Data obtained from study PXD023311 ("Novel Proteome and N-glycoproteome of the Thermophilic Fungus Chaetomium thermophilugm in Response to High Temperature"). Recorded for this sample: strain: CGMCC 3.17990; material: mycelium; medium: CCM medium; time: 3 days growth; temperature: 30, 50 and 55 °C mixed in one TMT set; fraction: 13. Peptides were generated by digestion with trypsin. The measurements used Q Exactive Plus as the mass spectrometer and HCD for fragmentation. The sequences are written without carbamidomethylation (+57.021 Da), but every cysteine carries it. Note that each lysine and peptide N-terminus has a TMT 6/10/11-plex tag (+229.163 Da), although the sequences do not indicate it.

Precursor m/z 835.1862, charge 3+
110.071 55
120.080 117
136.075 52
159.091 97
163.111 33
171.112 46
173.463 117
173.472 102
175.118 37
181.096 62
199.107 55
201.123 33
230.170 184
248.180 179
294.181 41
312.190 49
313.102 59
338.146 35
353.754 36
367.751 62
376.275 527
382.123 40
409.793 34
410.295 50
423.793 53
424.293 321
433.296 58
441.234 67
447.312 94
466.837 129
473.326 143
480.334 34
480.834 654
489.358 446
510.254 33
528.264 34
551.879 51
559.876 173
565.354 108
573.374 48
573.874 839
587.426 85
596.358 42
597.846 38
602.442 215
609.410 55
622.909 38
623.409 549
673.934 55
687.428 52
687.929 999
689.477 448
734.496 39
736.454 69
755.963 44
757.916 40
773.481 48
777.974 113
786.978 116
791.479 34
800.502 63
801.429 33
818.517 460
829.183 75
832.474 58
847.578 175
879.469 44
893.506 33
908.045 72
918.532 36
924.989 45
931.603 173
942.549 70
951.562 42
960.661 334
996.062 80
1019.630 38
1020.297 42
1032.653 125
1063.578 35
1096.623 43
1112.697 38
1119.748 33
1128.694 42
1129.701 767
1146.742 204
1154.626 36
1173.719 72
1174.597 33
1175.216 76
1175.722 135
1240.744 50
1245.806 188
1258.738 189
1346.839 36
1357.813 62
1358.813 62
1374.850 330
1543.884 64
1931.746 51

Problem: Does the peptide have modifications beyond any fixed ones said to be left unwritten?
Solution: No, nothing to report.

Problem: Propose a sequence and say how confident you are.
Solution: KFLIWVEPTLESLLK
Match confidence: very strong, 99%

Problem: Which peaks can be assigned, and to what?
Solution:
687.93 → b7(2+)
573.87 → b5(2+)
1129.70 → y8
480.83 → b4(2+)
623.41 → b6(2+)
376.28 → y1
818.52 → y5
689.48 → y4
489.36 → y2
960.66 → b4
1374.85 → b7
424.29 → b3(2+)
602.44 → y3
1146.74 → b5
1258.74 → y9
1245.81 → b6
230.17 → intact tag
847.58 → b3
931.60 → y6
1032.65 → y7
120.08 → Imm-F
786.98 → b9(2+)
777.97 → b9-H2O(2+)
565.35 → y8(2+)
159.09 → Imm-W
587.43 → b1
829.18 → parent-H2O(3+)
908.05 → b11(2+)
942.55 → b12-H2O(2+)
736.45 → b8(2+)
441.23 → int(EPTL)
1543.88 → y11
800.50 → y5-H2O
1358.81 → y10+i
1357.81 → y10
367.75 → b2(2+)
181.10 → int(PT-H2O)
199.11 → int(PT)
312.19 → int(PTL)
171.11 → int(PT-CO)
951.56 → b12(2+)
294.18 → int(PTL-H2O)
734.50 → b2
528.26 → int(PTLES)
201.12 → int(SL)